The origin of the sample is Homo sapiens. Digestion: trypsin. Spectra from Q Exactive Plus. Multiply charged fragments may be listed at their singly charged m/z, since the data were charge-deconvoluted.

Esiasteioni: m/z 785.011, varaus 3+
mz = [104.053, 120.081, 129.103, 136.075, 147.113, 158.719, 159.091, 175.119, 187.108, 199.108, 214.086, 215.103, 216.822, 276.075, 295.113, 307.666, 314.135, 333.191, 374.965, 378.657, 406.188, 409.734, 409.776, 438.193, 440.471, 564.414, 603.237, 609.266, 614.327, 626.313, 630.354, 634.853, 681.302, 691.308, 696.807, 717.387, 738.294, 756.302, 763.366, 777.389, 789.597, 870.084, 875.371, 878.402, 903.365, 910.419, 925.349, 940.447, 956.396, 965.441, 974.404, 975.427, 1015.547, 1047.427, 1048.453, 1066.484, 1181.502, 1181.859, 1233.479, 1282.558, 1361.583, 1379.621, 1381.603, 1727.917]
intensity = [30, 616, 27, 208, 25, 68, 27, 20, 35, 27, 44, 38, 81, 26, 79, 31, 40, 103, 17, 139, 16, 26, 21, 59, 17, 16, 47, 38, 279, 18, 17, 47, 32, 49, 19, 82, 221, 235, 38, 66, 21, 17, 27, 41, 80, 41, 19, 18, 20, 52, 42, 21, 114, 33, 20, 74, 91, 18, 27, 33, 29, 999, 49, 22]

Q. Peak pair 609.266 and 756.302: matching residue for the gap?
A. The spacing of 147.036 matches methionine (M) with oxidation, whose residue mass is 147.035.

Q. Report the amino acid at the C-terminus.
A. Residue: lysine (K).

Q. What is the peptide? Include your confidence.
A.
* FM[+15.9949]VQSM[+15.9949]FAPTDTSDMEAVWK	confident, 99%

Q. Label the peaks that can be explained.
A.
m/z 104.05: M immonium
m/z 120.08: F immonium
m/z 129.10: y1-H2O
m/z 147.11: y1
m/z 159.09: W immonium
m/z 199.11: internal-PT
m/z 295.11: b2
m/z 307.67: y5-H2O(2+)
m/z 314.14: internal-PTD
m/z 333.19: y2
m/z 609.27: b5
m/z 614.33: y5-H2O
m/z 681.30: y12-H2O(2+)
m/z 738.29: b6-H2O
m/z 756.30: b6
m/z 763.37: y6
m/z 875.37: a7
m/z 878.40: y7
m/z 903.37: b7
m/z 956.40: b8-H2O
m/z 965.44: y8
m/z 974.40: b8
m/z 1066.48: y9
m/z 1181.50: y10
m/z 1282.56: y11
m/z 1361.58: y12-H2O
m/z 1379.62: y12

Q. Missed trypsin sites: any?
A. Count: 0.

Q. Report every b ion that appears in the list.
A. b2, b5, b6, b7 and b8.

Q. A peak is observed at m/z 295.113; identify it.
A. For m/z 295.113, the assignment is b2: the first 2 residues (FM), charge 1+.

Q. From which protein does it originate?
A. Vesicle-associated membrane protein-associated protein B/C (VAPB, O95292), residues 88 to 107.